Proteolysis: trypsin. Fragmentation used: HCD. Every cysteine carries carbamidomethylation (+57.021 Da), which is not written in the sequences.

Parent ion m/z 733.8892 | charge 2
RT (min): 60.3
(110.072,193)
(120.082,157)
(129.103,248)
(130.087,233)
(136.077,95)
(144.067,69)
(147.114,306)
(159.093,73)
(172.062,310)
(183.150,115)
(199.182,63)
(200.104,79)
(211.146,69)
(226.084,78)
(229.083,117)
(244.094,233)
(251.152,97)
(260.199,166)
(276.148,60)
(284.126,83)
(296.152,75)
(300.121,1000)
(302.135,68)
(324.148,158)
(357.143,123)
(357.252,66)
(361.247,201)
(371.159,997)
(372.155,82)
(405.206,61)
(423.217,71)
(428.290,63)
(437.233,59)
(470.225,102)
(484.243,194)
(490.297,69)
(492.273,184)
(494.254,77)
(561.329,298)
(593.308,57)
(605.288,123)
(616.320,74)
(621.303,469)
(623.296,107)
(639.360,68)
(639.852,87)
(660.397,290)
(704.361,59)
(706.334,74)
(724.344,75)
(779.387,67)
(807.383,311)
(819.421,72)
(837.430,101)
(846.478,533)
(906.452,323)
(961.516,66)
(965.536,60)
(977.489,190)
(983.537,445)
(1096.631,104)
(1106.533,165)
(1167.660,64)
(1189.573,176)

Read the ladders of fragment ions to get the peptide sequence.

Neutral precursor mass: 1465.764 Da, from m/z 733.8892 at charge 2+.

The y-ion series, read from the C-terminus, with a start of 19.018 (water plus a proton):
y1 147.114: +128.096 = K
y2 260.199: +113.085 = L/I
y3 361.247: +101.048 = T
y5 561.329: +200.082 = a gap consistent with A + E
y6 660.397: +99.068 = V
y7 846.478: +186.081 = W
y8 983.537: +137.059 = H
y9 1096.631: +113.094 = L/I
y10 1167.660: +71.029 = A
Mass difference, last y ion to MH+: 299.11 = an unread stretch

b series, N-terminal residue first, counted from a proton (1.007):
b(n) 172.062: +171.055 = a gap consistent with G + N
b(n) 300.121: +128.059 = Q
b(n) 371.159: +71.038 = A
b(n) 484.243: +113.084 = L/I
b(n) 621.303: +137.060 = H
b(n) 807.383: +186.080 = W
b(n) 906.452: +99.069 = V
b(n) 977.489: +71.037 = A
b(n) 1106.533: +129.044 = E
Difference between MH+ less water and the last b ion: 342.23 = an unread stretch

What the steps support is (171.055 Da)QALHWVAETLK; they leave the rest open. I and L are not distinguished.

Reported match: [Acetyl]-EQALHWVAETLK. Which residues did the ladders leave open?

[Acetyl]-E accounts for the 171.055 gap (calc. 171.053).
Calculated mass 1465.757 Da; observed 1465.764 Da.

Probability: 0.99
Peak identities: {"b2+": 300.12, "b3+": 371.16, "y7+": 846.48, "b5+": 621.30, "y8+": 983.54, "b7+": 906.45, "b6+": 807.38, "b1+": 172.06, "y1+": 147.11, "y5+": 561.33, "y6+": 660.40, "y1-H2O+": 129.10, "y1-NH3+": 130.09, "y3+": 361.25, "b4+": 484.24, "imm. H": 110.07, "b8+": 977.49, "y8++": 492.27, "b10-H2O+": 1189.57, "y2+": 260.20, "b9+": 1106.53, "HW internal": 324.15, "y9+": 1096.63, "LH internal": 251.15, "y11-NH3++": 639.85, "AET-H2O internal": 284.13, "QA internal": 200.10, "HWVA internal": 494.25, "HW-CO internal": 296.15, "imm. W": 159.09, "HWV internal": 423.22, "a1+": 144.07, "y11-H2O++": 639.36, "AET internal": 302.14, "a6+": 779.39, "y10+": 1167.66, "LHW internal": 437.23, "a5+": 593.31}